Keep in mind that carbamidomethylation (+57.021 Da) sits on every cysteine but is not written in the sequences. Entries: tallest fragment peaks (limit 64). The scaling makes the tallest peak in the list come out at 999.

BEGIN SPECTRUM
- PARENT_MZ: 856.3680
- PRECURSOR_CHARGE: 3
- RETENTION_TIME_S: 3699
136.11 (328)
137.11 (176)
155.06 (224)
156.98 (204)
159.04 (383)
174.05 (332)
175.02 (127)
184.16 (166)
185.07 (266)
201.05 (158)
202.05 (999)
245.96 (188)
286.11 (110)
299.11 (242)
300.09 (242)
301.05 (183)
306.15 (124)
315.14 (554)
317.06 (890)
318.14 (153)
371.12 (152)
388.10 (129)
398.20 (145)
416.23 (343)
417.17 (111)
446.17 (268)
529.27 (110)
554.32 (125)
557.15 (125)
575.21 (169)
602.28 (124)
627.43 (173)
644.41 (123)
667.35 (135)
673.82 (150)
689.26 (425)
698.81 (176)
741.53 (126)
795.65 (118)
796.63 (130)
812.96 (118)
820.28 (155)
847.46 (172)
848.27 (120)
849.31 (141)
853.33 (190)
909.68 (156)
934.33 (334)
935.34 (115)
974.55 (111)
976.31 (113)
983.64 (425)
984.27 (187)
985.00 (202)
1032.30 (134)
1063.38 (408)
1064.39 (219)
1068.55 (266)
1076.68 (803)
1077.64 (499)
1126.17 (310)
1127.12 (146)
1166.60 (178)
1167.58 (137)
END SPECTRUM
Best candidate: NSDVWFLDHNYIENMNEMCK(+8) (prob. 99%)
Modified residues: a heavy SILAC label on K20
Elemental formula: C104[13C]6H159N27[15N]2O36S3
Monoisotopic mass: 2566.0807 Da
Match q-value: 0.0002
Source protein: 26S proteasome regulatory subunit RPN8 (RPN8, Q08723)
Protein positions: 62-81
Order not fixed by the main ion series: N1-S2, F6-L7, D8-I12
Fragment annotation:
155.06  y1
315.14  y2
446.17  y3
575.21  y4
689.26  y5
820.28  y6
934.33  y7
1063.38  y8
853.33  y13 2+
983.64  y15 2+
1076.68  y16 2+
1126.17  y17 2+
202.05  b2
317.06  b3
416.23  b4
602.28  b5
974.55  y15-H2O 2+
185.07  b2-NH3
299.11  b3-H2O
300.09  b3-NH3
398.20  b4-H2O
174.05  a2
136.11  imm. Y
159.04  imm. W
417.17  b4 isotope
935.34  y7 isotope
1064.39  y8 isotope

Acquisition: Taxon: Saccharomyces cerevisiae. The study asks whether the conserved aspartic protease Ddi1 helps repair DNA-protein crosslinks in budding yeast. Chromatin from yeast lacking WSS1 and DDI1, complemented with either wild-type DDI1 or the protease-dead ddi1-D220A and treated with hydroxyurea, was compared by SILAC proteomics. Protease for the digest: trypsin. Which instrument and fragmentation? Orbitrap Fusion and HCD. Fragments were measured at unit resolution, so match them within 0.5 m/z.